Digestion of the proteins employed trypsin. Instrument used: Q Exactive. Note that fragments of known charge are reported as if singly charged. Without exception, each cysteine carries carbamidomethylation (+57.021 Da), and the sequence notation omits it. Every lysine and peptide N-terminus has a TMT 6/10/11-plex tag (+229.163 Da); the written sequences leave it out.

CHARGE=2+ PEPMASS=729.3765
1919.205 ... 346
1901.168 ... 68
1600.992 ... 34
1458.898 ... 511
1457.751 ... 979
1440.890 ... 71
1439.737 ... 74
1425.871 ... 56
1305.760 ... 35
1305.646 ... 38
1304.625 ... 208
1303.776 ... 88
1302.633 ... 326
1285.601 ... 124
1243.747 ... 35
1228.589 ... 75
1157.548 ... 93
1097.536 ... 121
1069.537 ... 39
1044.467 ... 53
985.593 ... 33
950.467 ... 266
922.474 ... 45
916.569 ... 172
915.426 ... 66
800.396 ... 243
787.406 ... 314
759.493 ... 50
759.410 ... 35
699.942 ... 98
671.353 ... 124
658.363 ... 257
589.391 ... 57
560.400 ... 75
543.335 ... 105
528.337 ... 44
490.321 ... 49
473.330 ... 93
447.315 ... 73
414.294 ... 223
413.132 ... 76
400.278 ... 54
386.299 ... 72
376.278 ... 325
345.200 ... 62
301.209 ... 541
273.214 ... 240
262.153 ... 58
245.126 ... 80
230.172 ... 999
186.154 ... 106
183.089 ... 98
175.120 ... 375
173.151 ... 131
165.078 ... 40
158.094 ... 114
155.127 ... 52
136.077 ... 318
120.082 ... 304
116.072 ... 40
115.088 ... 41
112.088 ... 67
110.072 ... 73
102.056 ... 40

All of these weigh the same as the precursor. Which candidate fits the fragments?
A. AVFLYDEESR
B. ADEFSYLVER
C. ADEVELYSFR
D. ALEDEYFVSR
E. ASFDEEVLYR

Final answer: D, ALEDEYFVSR. How many b and y ions does each candidate match? 5 for A, 3 for B, 3 for C, 14 for D and 3 for E.

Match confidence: very strong, 99%
What each peak is: imm E (102.056), imm R-NH3 (112.088), imm F (120.082), imm Y (136.077), y1-NH3 (158.094), y1 (175.120), cleaved tag (230.172), y2-NH3 (245.126), y2 (262.153), a1 (273.214), b1 (301.209), a2 (386.299), b2 (414.294), b3 (543.335), b4 (658.363), y5 (671.353), a5 (759.410), b5 (787.406), y6 (800.396), y7 (915.426), a6 (922.474), b6 (950.467), y8 (1044.467), a7 (1069.537), b7 (1097.536), y9 (1157.548), precursor (1457.751)